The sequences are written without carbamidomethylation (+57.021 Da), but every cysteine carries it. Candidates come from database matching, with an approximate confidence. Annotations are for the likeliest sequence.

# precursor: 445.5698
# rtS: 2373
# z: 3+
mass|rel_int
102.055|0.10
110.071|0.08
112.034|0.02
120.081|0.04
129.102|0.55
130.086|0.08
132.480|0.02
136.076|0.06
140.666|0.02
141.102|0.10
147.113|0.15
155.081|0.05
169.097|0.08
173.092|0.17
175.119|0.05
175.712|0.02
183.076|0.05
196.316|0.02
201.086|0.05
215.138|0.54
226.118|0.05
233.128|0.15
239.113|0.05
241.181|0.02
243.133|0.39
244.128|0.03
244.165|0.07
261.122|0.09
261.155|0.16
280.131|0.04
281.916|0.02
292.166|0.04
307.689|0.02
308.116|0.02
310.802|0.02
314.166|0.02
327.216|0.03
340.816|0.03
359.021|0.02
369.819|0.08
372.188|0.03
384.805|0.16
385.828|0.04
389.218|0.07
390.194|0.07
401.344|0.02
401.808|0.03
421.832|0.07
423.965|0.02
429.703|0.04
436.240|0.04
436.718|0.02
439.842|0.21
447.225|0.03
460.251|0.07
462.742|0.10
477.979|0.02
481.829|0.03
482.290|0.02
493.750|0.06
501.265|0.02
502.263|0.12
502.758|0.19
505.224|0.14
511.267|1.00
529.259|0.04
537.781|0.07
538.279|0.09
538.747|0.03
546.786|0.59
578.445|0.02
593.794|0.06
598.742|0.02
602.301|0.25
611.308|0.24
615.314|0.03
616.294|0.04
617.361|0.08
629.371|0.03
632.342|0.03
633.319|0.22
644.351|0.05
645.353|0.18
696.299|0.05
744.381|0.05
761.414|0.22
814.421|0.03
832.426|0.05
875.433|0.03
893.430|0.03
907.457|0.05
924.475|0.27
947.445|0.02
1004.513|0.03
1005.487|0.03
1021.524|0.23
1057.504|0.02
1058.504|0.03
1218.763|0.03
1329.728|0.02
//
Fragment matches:
| m/z | ion |
|---|---|
| 102.055 | imm(E) |
| 129.102 | y1-H2O+ |
| 130.086 | y1-NH3+ |
| 136.076 | imm(Y) |
| 141.102 | int. AP-CO |
| 147.113 | y1+ |
| 169.097 | int. AP |
| 173.092 | int. EA-CO |
| 183.076 | int. EA-H2O |
| 201.086 | int. EA |
| 215.138 | a2+ |
| 233.128 | int. PY-CO |
| 243.133 | b2+ |
| 244.128 | y2-NH3+ |
| 261.122 | int. PY |
| 261.155 | y2+ |
| 292.166 | int. YK |
| 314.166 | b3+ |
| 372.188 | y3-H2O+ |
| 389.218 | int. PYK |
| 390.194 | y3+ |
| 460.251 | int. APYK |
| 462.742 | y7++ |
| 501.265 | int. KKDE |
| 502.263 | y8-H2O++ |
| 502.758 | y8-NH3++ |
| 505.224 | y4+ |
| 511.267 | y8++ |
| 529.259 | b9-NH3++ |
| 537.781 | b9++ |
| 538.279 | y9-NH3++ |
| 546.786 | y9++ |
| 602.301 | y10-H2O++ |
| 611.308 | y10++ |
| 615.314 | y5-H2O+ |
| 616.294 | y5-NH3+ |
| 632.342 | int. PYKKD |
| 633.319 | y5+ |
| 744.381 | y6-NH3+ |
| 761.414 | y6+ |
| 907.457 | y7-NH3+ |
| 924.475 | y7+ |
| 1004.513 | y8-NH3+ |
| 1021.524 | y8+ |
ID: LEAPYKKDENK
Estimated probability: 99%
PTMs: none; Molecular formula: C59H95N15O20; Theoretical neutral mass: 1333.6878 Da; Mass error: -0.2 ppm; Cleavages seen: 10 of 10; Source protein: RNA-binding protein 39 (RBM39, Q14498); Residues whose order the peaks leave open: none

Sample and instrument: In terms of species, the sample is from Homo sapiens. How were the ions fragmented? By HCD.